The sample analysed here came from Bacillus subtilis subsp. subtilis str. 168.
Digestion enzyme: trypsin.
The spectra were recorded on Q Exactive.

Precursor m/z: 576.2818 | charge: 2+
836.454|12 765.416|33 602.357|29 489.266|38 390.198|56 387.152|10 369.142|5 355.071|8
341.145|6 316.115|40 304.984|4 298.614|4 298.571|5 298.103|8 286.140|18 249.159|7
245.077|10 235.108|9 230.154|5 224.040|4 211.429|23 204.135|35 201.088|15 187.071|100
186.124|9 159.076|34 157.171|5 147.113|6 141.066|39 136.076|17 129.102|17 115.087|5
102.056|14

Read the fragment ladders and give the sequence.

The precursor's neutral mass is 1150.549 Da, given m/z 576.2818 and charge 2+.

y-ion ladder, read starting at the C-terminus, from H2O plus a proton (19.018):
y1 147.113: +128.095 = K
y2 204.135: +57.022 = G
y 390.198: +186.063 = a gap that fits W, or A + D, or E + G (order open)
y 489.266: +99.068 = V
y 602.357: +113.091 = L/I
y 765.416: +163.059 = Y
y 836.454: +71.038 = A
Last y ion to whole peptide (MH+): 315.10 = a gap that fits E + W (order open)

b ions: N-terminus first, starting mass one proton (1.007):
b 187.071: +186.064 = a gap that fits W, or A + D, or E + G (order open)
b 316.115: +129.044 = E
b 387.152: +71.037 = A

Sequence with mass gaps: <186.064>EAYLV<186.063>GK. Read L as L or I.

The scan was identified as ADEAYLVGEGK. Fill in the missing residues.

AD weighs 186.064, for the gap of 186.064.
GE weighs 186.064, for the gap of 186.063.
Total: 1150.551 Da calculated, 1150.549 Da from the precursor.

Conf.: very high
Labelled peaks: 147.113 = y1, 204.135 = y2, 390.198 = y4, 489.266 = y5, 602.357 = y6, 765.416 = y7, 836.454 = y8, 187.071 = b2, 316.115 = b3, 387.152 = b4, 129.102 = y1-H2O, 186.124 = y2-H2O, 298.103 = b3-H2O, 369.142 = b4-H2O, 159.076 = a2, 201.088 = int(EA), 235.108 = int(AY), 245.077 = int(DE), 286.140 = int(VGE), 102.056 = imm. E, 136.076 = imm. Y